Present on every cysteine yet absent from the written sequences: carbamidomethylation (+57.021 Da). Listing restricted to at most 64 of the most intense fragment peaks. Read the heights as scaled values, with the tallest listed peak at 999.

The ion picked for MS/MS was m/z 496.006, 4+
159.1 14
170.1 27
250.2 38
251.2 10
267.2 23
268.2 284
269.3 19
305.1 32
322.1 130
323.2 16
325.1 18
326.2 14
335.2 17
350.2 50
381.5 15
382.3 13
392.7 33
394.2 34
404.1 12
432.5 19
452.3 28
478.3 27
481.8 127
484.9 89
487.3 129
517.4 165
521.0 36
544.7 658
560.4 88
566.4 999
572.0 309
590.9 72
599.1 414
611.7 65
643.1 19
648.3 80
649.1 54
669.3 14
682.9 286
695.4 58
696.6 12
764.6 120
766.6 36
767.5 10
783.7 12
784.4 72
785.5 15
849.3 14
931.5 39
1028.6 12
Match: WYAEK(+8)DFASLLHEDLK(+8), probability 99%
Molecular formula: C80[13C]12H133N17[15N]4O27 | Bonds covered: 8 of 15 | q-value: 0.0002
Labelled peaks: 250.2 -> y2-H2O | 268.2 -> y2 | 322.1 -> a2 | 350.2 -> b2 | 394.2 -> y10³⁺ | 481.8 -> y8²⁺ | 484.9 -> b12-H2O³⁺ or b12-NH3³⁺ | 517.4 -> y9²⁺ | 521.0 -> y13³⁺ | 544.7 -> y14³⁺ or b9-H2O²⁺ | 572.0 -> b14³⁺ | 590.9 -> y10²⁺ | 599.1 -> y15³⁺ | 648.3 -> y11²⁺ | 784.4 -> b6-NH3 | 785.5 -> b6-NH3+i | 931.5 -> b7-NH3

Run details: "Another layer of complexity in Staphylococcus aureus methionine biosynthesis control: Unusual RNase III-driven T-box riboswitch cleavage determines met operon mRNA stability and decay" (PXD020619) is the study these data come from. The sample was obtained from Staphylococcus aureus subsp. aureus str. Newman. Digestion protease: trypsin. Expect fragment mass errors of up to 0.5 m/z.